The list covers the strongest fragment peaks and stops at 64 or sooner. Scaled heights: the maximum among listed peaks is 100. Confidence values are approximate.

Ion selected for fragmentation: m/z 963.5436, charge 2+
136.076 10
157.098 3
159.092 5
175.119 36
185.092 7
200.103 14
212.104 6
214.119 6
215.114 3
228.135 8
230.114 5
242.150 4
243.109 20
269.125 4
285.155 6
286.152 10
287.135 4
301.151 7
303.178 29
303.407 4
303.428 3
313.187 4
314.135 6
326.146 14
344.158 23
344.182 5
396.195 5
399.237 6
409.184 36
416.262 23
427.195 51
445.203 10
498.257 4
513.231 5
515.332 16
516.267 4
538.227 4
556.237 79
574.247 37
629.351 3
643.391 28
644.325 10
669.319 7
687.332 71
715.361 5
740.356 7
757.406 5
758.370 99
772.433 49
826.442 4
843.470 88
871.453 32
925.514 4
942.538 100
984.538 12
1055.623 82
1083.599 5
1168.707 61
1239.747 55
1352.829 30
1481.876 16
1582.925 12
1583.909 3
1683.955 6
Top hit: [+43.0058]-AQTTELALLVAEQVLQR
Conf.: 90%
Mods: carbamylation on the N-terminus | Chemical formula: C83H144N24O28 | Monoisotopic mass: 1925.0582 Da | Precursor error: +7.5 ppm | Matched intensity: 87% | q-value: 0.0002 | Protein's organism: Candidatus Nitrospira | Residues the ladder does not order: A1-Q2
Peak labels:
y(8)	942.538
b(7)	758.370
y(7)	843.470
y(9)	1055.623
b(5)-H2O	556.237
b(6)	687.332
y(10)	1168.707
y(11)	1239.747
b(4)-H2O	427.195
y(6)	772.433
b(5)	574.247
y(1)	175.119
b(8)	871.453
y(12)	1352.829
y(2)	303.178
y(5)	643.391
b(3)	344.158
y(3)	416.262
b(2)	243.109
y(13)	1481.876
y(4)	515.332
b(3)-H2O	326.146
b(9)	984.538
y(14)	1582.925
b(4)	445.203
y(2)-NH3	286.152
int QV	228.135
b(6)-H2O	669.319
b(7)-H2O	740.356
y(3)-NH3	399.237
y(15)	1683.955
int QT-H2O	212.104
b(10)	1083.599
int TEL	344.182
int QT	230.114
int LQ	242.150
y(8)-NH3	925.514
y(7)-NH3	826.442
a(2)	215.114

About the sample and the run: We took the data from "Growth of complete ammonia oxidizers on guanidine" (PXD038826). Species: Candidatus Nitrospira inopinata. Protease: trypsin. Precursors were fragmented using HCD; instrument: Q Exactive HF.